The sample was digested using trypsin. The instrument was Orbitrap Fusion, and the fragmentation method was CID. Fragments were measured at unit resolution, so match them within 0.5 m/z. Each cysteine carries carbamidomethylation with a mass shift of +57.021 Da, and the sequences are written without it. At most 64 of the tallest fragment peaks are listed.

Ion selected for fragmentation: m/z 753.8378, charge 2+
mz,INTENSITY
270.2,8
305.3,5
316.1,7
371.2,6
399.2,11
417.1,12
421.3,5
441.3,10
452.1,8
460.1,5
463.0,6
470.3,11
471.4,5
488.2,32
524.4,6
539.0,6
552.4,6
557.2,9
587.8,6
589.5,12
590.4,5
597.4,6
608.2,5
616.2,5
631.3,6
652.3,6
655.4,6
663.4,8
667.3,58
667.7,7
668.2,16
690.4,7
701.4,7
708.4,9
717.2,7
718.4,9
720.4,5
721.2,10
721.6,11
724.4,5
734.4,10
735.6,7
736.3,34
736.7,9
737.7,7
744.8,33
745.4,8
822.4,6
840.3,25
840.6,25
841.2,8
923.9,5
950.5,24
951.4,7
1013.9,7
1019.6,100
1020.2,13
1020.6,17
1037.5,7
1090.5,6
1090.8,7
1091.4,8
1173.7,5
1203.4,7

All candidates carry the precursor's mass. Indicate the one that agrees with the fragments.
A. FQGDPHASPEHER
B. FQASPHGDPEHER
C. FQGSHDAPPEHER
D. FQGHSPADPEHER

D

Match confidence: 99%
Peak identities:
a3	305.3
b3-NH3	316.1
y3	441.3
b4	470.3
y4-H2O	552.4
b5	557.2
y10++	587.8
y5	667.3
b7-NH3	708.4
precursor-H2O++	744.8
b8-H2O	822.4
b8	840.3
y8	950.5
y8 isotope	951.4
y9	1037.5